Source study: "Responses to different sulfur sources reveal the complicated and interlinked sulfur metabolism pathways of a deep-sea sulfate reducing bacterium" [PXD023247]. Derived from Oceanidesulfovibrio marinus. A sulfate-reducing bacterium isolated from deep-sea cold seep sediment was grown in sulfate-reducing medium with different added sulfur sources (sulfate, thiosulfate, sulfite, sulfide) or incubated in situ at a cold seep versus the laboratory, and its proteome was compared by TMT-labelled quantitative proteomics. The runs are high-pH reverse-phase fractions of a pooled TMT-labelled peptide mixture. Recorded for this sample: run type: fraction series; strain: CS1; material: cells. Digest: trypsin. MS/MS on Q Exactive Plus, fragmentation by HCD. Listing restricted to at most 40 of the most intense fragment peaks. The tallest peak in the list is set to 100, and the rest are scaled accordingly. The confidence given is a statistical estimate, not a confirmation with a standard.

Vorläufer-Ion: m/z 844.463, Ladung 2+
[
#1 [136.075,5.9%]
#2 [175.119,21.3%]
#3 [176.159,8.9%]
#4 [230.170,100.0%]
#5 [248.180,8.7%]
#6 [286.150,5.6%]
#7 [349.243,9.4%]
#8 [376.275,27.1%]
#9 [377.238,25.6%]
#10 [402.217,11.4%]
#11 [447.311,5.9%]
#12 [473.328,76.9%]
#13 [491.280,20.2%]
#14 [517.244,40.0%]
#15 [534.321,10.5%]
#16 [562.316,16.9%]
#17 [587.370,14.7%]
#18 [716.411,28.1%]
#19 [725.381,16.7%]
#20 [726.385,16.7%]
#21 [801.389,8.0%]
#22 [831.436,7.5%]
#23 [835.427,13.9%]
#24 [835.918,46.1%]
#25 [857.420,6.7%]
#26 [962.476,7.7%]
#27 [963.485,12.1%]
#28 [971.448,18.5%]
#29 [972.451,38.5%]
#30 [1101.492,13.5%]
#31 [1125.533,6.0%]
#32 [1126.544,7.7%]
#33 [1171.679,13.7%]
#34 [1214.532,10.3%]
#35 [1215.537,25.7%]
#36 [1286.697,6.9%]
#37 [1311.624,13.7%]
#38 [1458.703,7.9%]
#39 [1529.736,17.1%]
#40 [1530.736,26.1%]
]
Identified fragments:
m/z 175.119: y1
m/z 230.170: intact tag
m/z 286.150: y2-NH3
m/z 402.217: b2
m/z 517.244: b3
m/z 801.389: b6
m/z 1171.679: y11
m/z 1286.697: y12
Peptide: (tmt)-GDDQGVLTSVALQR, probability 90%
Modified residues: a TMT 6/10/11-plex tag on the N-terminus | Molecular formula: C68[13C]4H123N20[15N]O25 | Protein match: Glutamate synthase (NADPH), homotetrameric (gltA, A0A6P1ZBI1) | Protein positions: 363-376
Further peaks fit a co-eluting peptide: (tmt)-FNAYMDENPK(tmt) (2+), giving y1 376.275, y2 473.328, b2 491.280, b3 562.316, y3 587.370, y4 716.411, b4 725.381, y5 831.436, y6 962.476, b6 971.448, b8 1214.532